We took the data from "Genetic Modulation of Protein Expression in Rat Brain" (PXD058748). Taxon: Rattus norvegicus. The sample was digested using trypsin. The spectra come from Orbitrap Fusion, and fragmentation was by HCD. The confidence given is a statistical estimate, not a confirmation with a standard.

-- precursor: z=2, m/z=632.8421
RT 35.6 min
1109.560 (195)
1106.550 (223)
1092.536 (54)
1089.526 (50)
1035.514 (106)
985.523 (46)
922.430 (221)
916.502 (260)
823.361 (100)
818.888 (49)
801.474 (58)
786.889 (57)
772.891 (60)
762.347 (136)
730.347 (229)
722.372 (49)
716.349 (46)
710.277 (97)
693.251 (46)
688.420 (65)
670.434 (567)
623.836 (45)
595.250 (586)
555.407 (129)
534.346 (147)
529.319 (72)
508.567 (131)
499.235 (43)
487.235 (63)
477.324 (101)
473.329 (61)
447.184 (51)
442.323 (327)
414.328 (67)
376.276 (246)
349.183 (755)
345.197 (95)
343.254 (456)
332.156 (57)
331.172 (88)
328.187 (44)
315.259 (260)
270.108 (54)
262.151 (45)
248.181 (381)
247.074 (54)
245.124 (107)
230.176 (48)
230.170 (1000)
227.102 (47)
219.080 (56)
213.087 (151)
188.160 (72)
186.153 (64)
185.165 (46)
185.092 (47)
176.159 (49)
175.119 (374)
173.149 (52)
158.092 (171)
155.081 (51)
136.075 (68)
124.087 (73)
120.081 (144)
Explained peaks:
y1: 175.119
y2: 262.151
y3: 349.183
y5: 595.250
y6: 710.277
y7: 823.361
y8: 922.430
b1: 343.254
b2: 442.323
b3: 555.407
b4: 670.434
b5: 801.474
b6: 916.502
y1-NH3: 158.092
y2-NH3: 245.124
y3-H2O: 331.172
y3-NH3: 332.156
y4-NH3: 447.184
y6-NH3: 693.251
b7-H2O: 985.523
a1: 315.259
a2: 414.328
precursor-H2O++: 623.836
DM-CO internal: 219.080
DM internal: 247.074
VLD internal: 328.187
cleaved tag: 230.170
Best candidate: (tmt)-LVLDMDSSR
Certainty: almost certain
Precursor error: +0.1 ppm
Explained intensity: 63%
Backbone bonds with an ion: 8 of 8
Precursor neutral mass: 1263.670 Da
Residues whose order the peaks leave open: none